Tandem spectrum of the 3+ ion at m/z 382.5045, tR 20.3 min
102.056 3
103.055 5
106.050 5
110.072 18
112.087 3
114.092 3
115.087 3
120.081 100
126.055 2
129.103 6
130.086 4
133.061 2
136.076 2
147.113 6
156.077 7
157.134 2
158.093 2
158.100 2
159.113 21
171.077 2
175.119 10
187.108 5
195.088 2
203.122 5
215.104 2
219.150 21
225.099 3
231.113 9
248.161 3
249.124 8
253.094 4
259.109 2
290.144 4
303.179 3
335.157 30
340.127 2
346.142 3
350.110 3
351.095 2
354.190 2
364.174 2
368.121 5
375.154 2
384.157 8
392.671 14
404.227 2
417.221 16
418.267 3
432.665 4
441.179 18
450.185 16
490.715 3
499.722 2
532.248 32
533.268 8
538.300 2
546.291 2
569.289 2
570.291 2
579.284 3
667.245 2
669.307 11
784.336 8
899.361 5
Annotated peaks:
ion	m/z
y1 +R	175.119
y2 +Q	303.179
y3 +N	417.221
y4 +D	532.248
y5 +H	669.307
y5^2	335.157
y6 +N(deam)	784.336
y6^2	392.671
y7 +D	899.361
y7^2	450.185
y8^2 +V	499.722
y1-17	158.093
y6-17^2	384.157
y7-18^2	441.179
y8-18^2	490.715
a2	219.150
int VD-28	187.108
int VD	215.104
int N(deam)H-28	225.099
int N(deam)H	253.094
int DN(deam)H	368.121
immonium H	110.072
immonium R-17	112.087
immonium F	120.081
Peptide call: FVDN(deam)HDNQR
Certainty: very high
Modified residues: deamidation on N4; Matched intensity: 69%; Backbone bonds with an ion: 8 of 8; Order taken from the database: none

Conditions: The biological material was derived from Homo sapiens. Sample details: material: stimulated saliva; extract: LysC and trypsin digest; method: nano-LC C18 reversed phase, Q Exactive HF, top12 DDA HCD. Fragmentation type: HCD.